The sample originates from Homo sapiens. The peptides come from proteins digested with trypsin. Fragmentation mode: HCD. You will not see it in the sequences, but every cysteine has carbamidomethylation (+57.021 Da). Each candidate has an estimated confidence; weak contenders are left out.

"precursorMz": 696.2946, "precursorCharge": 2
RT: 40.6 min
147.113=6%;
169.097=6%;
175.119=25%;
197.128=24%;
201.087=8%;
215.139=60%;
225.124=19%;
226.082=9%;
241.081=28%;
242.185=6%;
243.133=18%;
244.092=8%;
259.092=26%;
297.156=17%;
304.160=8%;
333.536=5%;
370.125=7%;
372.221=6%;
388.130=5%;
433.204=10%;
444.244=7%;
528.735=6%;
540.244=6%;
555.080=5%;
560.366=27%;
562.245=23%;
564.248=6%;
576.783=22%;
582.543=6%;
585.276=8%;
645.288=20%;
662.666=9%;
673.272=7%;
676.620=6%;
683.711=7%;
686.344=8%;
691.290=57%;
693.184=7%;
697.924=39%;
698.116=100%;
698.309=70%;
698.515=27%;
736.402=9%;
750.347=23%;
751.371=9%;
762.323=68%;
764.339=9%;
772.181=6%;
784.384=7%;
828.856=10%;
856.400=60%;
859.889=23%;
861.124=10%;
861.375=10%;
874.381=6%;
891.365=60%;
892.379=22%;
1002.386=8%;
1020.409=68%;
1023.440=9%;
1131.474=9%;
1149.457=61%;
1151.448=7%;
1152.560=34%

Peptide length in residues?
11 residues long.

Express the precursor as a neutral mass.
(m/z − 1.00728) × 2 = 1390.575 Da.

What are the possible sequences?
ELEEEAEEEQ[+0.9840]R
Probability correct: 99%

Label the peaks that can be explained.
- 175.119: y(1) +R
- 304.160: y(2) +Q[+0.9840]
- 433.204: y(3) +E
- 562.245: y(4) +E
- 691.290: y(5) +E
- 762.323: y(6) +A
- 891.365: y(7) +E
- 1020.409: y(8) +E
- 1149.457: y(9) +E
- 243.133: b(2) +EL
- 673.272: y(5)-H2O
- 1002.386: y(8)-H2O
- 225.124: b(2)-H2O
- 215.139: a(2)

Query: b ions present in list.
b2.